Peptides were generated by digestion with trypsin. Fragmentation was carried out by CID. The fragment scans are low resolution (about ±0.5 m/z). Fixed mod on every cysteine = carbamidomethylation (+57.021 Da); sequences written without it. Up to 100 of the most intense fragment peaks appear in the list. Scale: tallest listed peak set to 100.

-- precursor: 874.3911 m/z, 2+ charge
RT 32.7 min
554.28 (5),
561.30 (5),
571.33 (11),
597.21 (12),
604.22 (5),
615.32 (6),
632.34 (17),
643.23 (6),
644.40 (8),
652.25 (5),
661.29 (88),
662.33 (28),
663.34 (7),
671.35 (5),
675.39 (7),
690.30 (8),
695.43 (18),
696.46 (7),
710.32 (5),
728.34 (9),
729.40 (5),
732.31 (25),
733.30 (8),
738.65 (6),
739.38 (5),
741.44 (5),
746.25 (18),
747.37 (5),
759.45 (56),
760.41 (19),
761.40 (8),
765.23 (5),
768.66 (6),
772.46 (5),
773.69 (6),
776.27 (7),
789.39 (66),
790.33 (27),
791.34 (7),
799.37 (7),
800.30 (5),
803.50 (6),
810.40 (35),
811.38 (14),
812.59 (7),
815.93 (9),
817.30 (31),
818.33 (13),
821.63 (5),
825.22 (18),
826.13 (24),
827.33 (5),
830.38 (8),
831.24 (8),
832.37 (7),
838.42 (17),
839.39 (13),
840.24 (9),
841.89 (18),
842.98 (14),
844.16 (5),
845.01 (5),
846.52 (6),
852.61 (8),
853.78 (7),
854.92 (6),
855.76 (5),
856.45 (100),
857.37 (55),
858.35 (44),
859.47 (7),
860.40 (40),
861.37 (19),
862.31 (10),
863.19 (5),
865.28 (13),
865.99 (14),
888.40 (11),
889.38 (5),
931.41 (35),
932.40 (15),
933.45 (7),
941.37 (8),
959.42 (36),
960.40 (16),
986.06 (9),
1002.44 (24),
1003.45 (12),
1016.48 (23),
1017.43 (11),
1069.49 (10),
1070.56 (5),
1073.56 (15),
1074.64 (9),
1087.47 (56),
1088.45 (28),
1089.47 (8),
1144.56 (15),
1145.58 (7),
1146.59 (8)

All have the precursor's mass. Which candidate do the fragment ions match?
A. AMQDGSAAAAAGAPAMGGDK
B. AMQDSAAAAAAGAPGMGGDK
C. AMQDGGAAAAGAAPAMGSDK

Pick B, AMQDSAAAAAAGAPGMGGDK.

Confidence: very high
Fragment matches: 661.29 [y7] | 732.31 [y8] | 789.39 [y9] | 860.40 [y10] | 931.41 [y11] | 1002.44 [y12] | 1073.56 [y13] | 1144.56 [y14] | 604.22 [b6] | 675.39 [b7] | 746.25 [b8] | 817.30 [b9] | 888.40 [b10] | 959.42 [b11] | 1016.48 [b12] | 1087.47 [b13] | 643.23 [y7-H2O] | 728.34 [b8-H2O] | 799.37 [b9-H2O] | 941.37 [b11-H2O] | 1069.49 [b13-H2O] | 865.28 [parent-H2O^2+] | 662.33 [y7 isotope] | 733.30 [y8 isotope] | 747.37 [b8 isotope] | 790.33 [y9 isotope] | 818.33 [b9 isotope] | 861.37 [y10 isotope] | 889.38 [b10 isotope] | 932.40 [y11 isotope] | 960.40 [b11 isotope] | 1003.45 [y12 isotope] | 1017.43 [b12 isotope] | 1070.56 [b13-H2O isotope] | 1074.64 [y13 isotope] | 1088.45 [b13 isotope] | 1145.58 [y14 isotope]